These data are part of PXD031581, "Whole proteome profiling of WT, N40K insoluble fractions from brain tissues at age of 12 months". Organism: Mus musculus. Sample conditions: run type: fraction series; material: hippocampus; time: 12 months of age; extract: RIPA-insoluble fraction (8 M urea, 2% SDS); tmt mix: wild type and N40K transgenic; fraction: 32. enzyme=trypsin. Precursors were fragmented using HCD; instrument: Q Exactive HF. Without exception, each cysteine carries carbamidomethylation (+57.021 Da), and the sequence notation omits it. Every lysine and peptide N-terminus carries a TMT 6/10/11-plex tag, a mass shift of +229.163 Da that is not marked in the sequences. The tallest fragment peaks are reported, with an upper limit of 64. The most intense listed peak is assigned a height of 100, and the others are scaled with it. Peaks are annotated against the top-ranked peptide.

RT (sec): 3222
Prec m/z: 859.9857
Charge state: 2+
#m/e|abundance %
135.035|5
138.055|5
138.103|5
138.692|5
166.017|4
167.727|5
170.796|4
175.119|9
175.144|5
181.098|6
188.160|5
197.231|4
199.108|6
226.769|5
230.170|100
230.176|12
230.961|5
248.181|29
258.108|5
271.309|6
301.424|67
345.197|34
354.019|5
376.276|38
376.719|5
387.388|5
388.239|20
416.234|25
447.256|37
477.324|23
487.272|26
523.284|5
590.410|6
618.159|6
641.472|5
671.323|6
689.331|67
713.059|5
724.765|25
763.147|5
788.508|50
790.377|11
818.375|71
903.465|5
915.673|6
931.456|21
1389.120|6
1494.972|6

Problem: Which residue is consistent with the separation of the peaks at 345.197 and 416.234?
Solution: Taking the difference yields 71.037, in agreement with alanine (A), residue mass 71.037.

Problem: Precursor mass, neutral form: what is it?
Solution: 1717.957 Da, found by subtracting 1.00728 from the m/z and multiplying the difference by 2.

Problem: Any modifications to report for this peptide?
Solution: Yes. What should be reported: deamidation on N5.

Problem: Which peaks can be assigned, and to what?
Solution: 376.28 [y_1], 477.32 [y_2], 590.41 [y_3], 788.51 [y_5], 345.20 [b_1], 416.23 [b_2], 487.27 [b_3], 689.33 [b_5], 818.38 [b_6], 931.46 [b_7], 671.32 [b_5-H2O], 388.24 [a_2], 790.38 [a_6], 903.47 [a_7], 181.10 [internal PT-H2O], 199.11 [internal PT], 230.17 [cleaved tag]

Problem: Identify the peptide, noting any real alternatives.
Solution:
#1 DAASN[+0.9840]EIPTLTK - 0.98

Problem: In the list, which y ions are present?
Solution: y1, y2, y3 and y5.

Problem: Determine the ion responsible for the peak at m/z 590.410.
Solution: Identity of m/z 590.410: y_3 - the last 3 residues (LTK), charge 1+.